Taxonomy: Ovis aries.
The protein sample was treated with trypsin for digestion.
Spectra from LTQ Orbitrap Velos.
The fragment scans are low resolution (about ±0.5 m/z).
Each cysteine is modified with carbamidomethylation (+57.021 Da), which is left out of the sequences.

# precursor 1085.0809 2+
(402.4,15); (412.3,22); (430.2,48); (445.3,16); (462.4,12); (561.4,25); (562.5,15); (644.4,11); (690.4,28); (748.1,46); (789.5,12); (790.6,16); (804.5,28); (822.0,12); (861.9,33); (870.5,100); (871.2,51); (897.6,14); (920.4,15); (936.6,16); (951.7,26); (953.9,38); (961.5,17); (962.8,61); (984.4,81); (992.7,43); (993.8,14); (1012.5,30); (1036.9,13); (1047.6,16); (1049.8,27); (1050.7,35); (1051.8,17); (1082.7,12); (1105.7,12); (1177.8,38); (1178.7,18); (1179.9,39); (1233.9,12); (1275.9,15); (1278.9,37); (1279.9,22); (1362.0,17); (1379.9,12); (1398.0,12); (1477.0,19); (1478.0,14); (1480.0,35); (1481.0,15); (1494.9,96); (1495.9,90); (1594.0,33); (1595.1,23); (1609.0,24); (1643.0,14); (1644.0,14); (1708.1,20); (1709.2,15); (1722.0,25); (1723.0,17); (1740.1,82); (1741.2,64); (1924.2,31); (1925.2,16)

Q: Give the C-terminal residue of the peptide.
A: Lysine (K).

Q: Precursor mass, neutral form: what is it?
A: 2168.147 Da, obtained as 2 × (m/z − 1.00728).

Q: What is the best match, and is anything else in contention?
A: SDKVPPPRDLQFVEVTDVK (high)

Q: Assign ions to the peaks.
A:
870.5  y(15) 2+
1740.1  y(15)
984.4  y(17) 2+
1741.2  y(15) 13C
962.8  b(17) 2+
430.2  b(4)
992.7  b(9)
1177.8  y(10)
1480.0  b(13)
1924.2  b(17)
690.4  y(6)
561.4  y(5)
1722.0  y(15)-H2O
1609.0  b(14)
412.3  b(4)-H2O
1708.1  b(15)
1178.7  y(10) 13C
1723.0  y(15)-H2O 13C
936.6  y(8)
1047.6  y(9)-NH3
1925.2  b(17) 13C
445.3  y(4)-NH3
1481.0  b(13) 13C
1275.9  y(11)-NH3
402.4  a(4)
1709.2  b(15) 13C
920.4  y(16) 2+
1643.0  y(14)
1644.0  y(14) 13C
993.8  b(9) 13C
1105.7  b(10)
1233.9  b(11)
462.4  y(4)
789.5  y(7)
822.0  y(14) 2+

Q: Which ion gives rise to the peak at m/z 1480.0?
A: It is b(13) at m/z 1480.0: the first 13 residues (SDKVPPPRDLQFV), charge 1+.

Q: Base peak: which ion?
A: For m/z 870.5, the assignment is y(15) 2+: the last 15 residues (PPPRDLQFVEVTDVK), charge 2+.

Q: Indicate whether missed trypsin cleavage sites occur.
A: 2; cleavage was missed after K3 and R8.

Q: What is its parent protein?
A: Fibronectin 1 (FN1, A0AC11CPA5), residues 905 to 923; the same sequence is also encoded elsewhere (other genes: 1).